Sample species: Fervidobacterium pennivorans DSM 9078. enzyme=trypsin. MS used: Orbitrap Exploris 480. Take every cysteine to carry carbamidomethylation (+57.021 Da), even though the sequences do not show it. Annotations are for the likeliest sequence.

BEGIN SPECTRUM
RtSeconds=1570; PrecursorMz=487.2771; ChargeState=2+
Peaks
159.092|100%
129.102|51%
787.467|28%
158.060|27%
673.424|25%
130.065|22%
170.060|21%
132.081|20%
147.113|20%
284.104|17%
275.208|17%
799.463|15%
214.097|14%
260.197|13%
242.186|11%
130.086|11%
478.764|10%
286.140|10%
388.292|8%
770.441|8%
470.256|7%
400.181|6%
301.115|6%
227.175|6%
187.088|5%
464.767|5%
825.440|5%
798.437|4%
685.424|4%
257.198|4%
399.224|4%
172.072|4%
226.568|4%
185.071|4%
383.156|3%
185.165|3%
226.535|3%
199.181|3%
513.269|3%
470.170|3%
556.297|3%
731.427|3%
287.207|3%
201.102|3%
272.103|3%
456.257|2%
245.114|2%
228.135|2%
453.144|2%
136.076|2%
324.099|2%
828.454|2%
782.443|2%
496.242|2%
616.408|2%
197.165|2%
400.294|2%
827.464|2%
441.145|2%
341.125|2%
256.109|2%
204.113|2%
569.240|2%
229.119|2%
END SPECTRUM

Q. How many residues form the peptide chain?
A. Number of residues: 8.

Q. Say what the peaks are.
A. [(147.11, "y(1)"), (275.21, "y(2)"), (388.29, "y(3)"), (616.41, "y(5)"), (673.42, "y(6)"), (787.47, "y(7)"), (129.10, "y(1)-H2O"), (130.09, "y(1)-NH3"), (257.20, "y(2)-H2O"), (770.44, "y(7)-NH3"), (284.10, "b(2)-NH3"), (341.13, "b(3)-NH3"), (470.17, "b(4)-NH3"), (569.24, "b(5)-NH3"), (478.76, "prec-NH3++"), (172.07, "internal NG"), (229.12, "internal EV"), (242.19, "internal LK"), (286.14, "internal GEV"), (301.12, "internal NGE"), (399.22, "internal GEVL"), (400.18, "internal NGEV"), (159.09, "immonium W")]

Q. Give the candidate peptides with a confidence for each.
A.
#1 WNGEVLKK 99%

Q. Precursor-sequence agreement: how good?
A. Calculation gives m/z 487.2769, hence an error of +0.4 ppm.

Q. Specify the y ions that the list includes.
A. y1, y2, y3, y5, y6 and y7.

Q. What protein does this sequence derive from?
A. ABC-type dipeptide transport system, periplasmic component (Ferpe_0761, H9UBI5), residues 431 to 438.